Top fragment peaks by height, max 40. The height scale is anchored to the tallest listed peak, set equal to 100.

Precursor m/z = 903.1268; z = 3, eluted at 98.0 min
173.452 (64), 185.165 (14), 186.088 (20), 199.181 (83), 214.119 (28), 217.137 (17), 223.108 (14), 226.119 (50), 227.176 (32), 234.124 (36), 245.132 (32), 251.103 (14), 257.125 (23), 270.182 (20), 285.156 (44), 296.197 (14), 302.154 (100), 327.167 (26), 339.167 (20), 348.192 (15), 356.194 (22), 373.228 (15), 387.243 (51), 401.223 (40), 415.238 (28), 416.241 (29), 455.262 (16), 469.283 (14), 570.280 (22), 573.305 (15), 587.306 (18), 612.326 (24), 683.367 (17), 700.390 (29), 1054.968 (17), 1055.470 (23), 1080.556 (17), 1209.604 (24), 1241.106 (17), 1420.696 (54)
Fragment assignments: 1241.106 = y21^2 | 227.176 = b2 +II | 296.197 = b3-H2O | 199.181 = a2
Interpretation: IISYVSEDRPM(ox)YIDIHAAEDLIK 0.60

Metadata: Sample organism: Fusobacterium nucleatum subsp. nucleatum ATCC 23726. Sample conditions: strain: ATCC 23726; material: cells; genome: NZ_CP028109.1. The protein sample was treated with trypsin for digestion. Precursors were fragmented using HCD; instrument: Orbitrap Fusion.